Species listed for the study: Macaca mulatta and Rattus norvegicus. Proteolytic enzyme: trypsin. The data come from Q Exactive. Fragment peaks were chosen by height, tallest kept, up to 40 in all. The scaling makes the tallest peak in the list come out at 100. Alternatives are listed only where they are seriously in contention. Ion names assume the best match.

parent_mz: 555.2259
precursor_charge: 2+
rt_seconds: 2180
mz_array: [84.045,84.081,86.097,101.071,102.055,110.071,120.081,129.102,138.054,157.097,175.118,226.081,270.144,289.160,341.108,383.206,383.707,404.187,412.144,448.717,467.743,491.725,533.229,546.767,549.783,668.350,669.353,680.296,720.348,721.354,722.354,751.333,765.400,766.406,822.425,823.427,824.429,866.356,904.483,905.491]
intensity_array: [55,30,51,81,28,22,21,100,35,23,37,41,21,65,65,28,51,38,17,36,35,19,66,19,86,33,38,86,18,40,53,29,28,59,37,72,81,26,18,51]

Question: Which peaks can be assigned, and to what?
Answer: 175.118 is y1, 289.160 is y3, 404.187 is y4, 533.229 is y5, 680.296 is y6, 751.333 is y7, 866.356 is y8, 226.081 is b2-H2O, 341.108 is b3-H2O, 412.144 is b4-H2O, 102.055 is a1, 84.045 is imm. E-H2O, 120.081 is imm. F

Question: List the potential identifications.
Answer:
* ENDAFEDGGR, probability 99%